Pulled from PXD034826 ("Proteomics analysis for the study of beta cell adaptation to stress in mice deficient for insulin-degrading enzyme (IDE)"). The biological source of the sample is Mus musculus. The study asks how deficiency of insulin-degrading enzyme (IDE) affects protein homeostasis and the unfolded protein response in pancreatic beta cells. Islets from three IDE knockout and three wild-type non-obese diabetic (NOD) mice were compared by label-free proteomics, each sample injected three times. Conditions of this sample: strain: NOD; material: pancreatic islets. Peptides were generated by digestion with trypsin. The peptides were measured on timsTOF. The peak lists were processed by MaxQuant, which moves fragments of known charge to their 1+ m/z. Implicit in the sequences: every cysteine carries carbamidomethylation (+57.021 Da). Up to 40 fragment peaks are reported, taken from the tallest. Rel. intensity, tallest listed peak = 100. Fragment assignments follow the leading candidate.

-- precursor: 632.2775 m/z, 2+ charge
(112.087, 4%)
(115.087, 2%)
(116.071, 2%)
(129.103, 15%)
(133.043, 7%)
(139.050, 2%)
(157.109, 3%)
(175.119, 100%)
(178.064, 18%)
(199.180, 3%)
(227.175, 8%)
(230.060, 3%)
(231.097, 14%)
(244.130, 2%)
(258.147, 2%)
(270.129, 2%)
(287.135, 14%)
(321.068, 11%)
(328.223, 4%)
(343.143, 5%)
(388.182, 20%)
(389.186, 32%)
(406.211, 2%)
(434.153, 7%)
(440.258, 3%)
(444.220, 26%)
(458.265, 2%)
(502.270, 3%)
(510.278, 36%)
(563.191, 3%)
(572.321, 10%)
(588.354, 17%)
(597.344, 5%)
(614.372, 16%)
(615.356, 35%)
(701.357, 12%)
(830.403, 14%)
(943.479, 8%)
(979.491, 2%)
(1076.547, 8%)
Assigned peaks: 175.119 is y1 +R; 444.220 is y4 +PGD; 572.321 is y5 +K; 701.357 is y6 +E; 830.403 is y7 +E; 943.479 is y8 +L; 321.068 is b2 +CC; 434.153 is b3 +L; 563.191 is b4 +E; 157.109 is y1-H2O; 133.043 is a1; 258.147 is int(EK); 112.087 is imm. R-NH3
Proposed sequence: CCLEEKPGDR
Probability correct: 0.99
Alternative assignments: n/a
Mods: only the fixed ones
Molecular formula: C49H82N16O19S2
Precursor error: +1.7 ppm
Matched intensity: 43%
Measured neutral mass: 1262.540 Da
Order not shown by the fragments: P7-D9